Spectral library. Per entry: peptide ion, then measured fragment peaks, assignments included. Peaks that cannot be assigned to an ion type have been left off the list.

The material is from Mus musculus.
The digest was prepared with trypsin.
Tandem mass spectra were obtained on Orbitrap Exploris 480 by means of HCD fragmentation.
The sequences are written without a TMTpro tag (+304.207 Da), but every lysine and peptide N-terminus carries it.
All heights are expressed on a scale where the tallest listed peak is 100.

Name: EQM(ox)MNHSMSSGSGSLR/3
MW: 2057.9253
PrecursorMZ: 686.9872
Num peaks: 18
175.120 62 y1
305.216 18 cleaved tag
434.259 19 b1
534.324 24 a2
553.260 16 y11^2
562.319 39 b2
576.314 19 y6
645.357 25 b3-64
663.346 30 y7
709.356 16 b3
750.377 73 y8
776.398 19 b4-64
881.419 77 y9
890.444 52 b5-64
954.441 19 b5
968.451 100 y10
1105.511 44 y11
1219.554 18 y12
Match confidence: almost certain